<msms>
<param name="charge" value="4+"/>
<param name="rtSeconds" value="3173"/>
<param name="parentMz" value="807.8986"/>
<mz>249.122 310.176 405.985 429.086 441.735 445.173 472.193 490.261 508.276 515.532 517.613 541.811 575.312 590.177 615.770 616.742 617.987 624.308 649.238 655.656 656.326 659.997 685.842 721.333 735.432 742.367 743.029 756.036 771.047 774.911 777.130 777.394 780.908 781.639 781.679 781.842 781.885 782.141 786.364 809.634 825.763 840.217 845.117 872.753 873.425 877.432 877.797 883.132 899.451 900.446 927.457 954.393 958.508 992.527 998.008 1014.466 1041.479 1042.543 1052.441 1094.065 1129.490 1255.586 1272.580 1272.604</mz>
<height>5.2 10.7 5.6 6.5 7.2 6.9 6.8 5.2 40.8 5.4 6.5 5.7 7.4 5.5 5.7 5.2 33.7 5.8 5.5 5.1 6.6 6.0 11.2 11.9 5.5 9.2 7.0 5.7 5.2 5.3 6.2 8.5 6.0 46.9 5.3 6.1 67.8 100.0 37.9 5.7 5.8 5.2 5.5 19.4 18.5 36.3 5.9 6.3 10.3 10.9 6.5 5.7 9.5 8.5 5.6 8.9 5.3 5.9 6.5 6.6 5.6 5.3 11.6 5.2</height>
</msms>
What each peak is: no assignments
Call: no reliable match
Precursor neutral mass: 3227.565 Da

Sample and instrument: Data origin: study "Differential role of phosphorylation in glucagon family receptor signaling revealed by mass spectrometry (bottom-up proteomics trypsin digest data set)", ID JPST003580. The sample material stems from Homo sapiens. Protein cleavage by trypsin.